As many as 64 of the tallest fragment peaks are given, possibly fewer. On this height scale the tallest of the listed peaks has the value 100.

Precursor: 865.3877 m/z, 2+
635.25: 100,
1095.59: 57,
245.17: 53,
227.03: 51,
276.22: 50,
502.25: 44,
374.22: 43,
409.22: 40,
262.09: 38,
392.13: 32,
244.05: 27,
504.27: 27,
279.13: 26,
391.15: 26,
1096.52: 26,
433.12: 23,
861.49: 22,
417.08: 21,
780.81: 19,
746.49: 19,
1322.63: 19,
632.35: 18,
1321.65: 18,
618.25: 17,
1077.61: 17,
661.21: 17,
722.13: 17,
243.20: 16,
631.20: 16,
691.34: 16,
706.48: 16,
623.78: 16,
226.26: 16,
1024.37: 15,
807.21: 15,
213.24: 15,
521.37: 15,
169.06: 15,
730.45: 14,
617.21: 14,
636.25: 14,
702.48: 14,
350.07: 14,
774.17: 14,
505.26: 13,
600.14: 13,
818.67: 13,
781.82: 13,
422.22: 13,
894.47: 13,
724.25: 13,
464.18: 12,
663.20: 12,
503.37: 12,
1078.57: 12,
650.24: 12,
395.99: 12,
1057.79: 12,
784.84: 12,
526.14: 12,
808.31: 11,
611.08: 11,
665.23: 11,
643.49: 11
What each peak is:
  262.09 y2 +QD
  409.22 y3 +F
  635.25 y5 +PE
  706.48 y6 +A
  279.13 b2 +YD
  350.07 b3 +A
  464.18 b4 +N
  861.49 b8
  1095.59 b10 +YA
  1321.65 b12 +PE
  391.15 y3-H2O
  618.25 y5-NH3
  1077.61 b10-H2O
  1024.37 b9 or y9-NH3
  636.25 y5 iso1
  1096.52 b10 iso1
Peptide: YDANKPATYAPEFQD (confident)
Modified residues: none; Chemical formula: C78H108N18O27; Mass error: -1.3 ppm; Bonds covered: 8 of 14; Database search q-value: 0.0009; Organism: Ruminiclostridium cellulolyticum; Neutral mass: 1728.761 Da; Residues whose order the peaks leave open: Y1-D2, K5-T8, P11-E12, Q14-D15

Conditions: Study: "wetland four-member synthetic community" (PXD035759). Conditions of this sample: organism: Ruminiclostridium cellulolyticum + Desulfovibrio vulgaris + Methanospirillum hungatei + Methanosaeta concilii; strain: H10 + Hildenborough + JF-1 + GP6; material: cells (quad-culture cell pellet); medium: modified VM medium with 10 g/L cellulose. Digestion was done with trypsin. How were the spectra acquired? On LTQ Orbitrap Elite, using HCD. Fragment m/z values are accurate only to about 0.5.